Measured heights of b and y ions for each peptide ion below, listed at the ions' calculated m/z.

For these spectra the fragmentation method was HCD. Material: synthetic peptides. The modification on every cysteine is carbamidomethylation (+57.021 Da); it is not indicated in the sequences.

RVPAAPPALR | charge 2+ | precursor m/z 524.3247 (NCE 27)
175.119; 100% y(1)+
256.177; 40% b(2)+
296.682; 10% b(6)++
345.208; 6% b(7)++
380.727; 10% b(8)++
396.740; 32% y(8)++
424.267; 7% b(4)+
437.269; 7% b(9)++
495.304; 48% b(5)+
553.346; 18% y(5)+
592.357; 5% b(6)+
624.383; 6% y(6)+
760.446; 29% b(8)+
792.473; 88% y(8)+
873.531; 54% b(9)+
891.541; 58% y(9)+

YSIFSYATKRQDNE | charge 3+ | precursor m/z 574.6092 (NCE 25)
148.060; 12% y(1)+
251.103; 29% b(2)+
262.103; 4% y(2)+
505.189; 1% y(4)+
562.770; 5% y(9)++
598.287; 6% b(5)+
606.286; 33% y(10)++
661.290; 2% y(5)+
679.820; 96% y(11)++
730.862; 5% b(12)++
736.362; 100% y(12)++
779.878; 94% y(13)++
787.884; 2% b(13)++
789.385; 2% y(6)+
890.433; 3% y(7)+
1211.565; 1% y(10)+

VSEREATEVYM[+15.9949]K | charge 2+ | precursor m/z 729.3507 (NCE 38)
147.113; 19% y(1)+
187.108; 2% b(2)+
294.148; 20% y(2)+
387.193; 1% b(7)++
451.714; 7% b(8)++
457.212; 8% y(3)+
472.251; 5% b(4)+
501.249; 1% b(9)++
556.280; 2% y(4)+
601.294; 4% b(5)+
656.298; 1% b(11)++
672.331; 4% b(6)+
773.379; 8% b(7)+
902.421; 100% b(8)+
986.450; 1% y(8)+
1001.490; 49% b(9)+
1164.553; 22% b(10)+
1311.589; 1% b(11)+